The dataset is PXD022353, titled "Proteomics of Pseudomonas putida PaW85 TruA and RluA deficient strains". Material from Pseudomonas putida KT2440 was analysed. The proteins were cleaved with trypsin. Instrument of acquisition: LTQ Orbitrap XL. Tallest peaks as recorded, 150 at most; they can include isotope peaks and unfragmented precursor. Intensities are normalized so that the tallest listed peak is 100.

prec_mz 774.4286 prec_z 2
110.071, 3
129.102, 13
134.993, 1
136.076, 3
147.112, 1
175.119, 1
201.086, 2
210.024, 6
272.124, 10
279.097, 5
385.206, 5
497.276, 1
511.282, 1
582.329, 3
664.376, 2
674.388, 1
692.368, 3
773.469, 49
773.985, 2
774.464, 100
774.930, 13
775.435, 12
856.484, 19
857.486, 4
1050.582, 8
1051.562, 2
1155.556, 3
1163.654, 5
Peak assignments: y1 175.12 | y8 856.48 | y9(2+) 497.28 | y10 1050.58 | y11 1163.65 | y11(2+) 582.33 | y13(2+) 674.39 | b2 201.09 | b3 272.12 | b4 385.21 | b7 692.37 | a7 664.38 | H immonium 110.07 | y8 iso1 857.49
Proposed peptides: {"AEAILGHPVEVISGR": "99%"}
Mods: none
Calculated monoisotopic mass: 1546.8467 Da
Error: -2.6 ppm
Intensity explained: 24%
Backbone bonds with an ion: 7 of 14
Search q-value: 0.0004
Source protein: Exopolyphosphatase (ppx, Q88CG5)
Residues: 104-118
Measured neutral mass: 1546.843 Da
Order taken from the database: A1-E2, P8-G14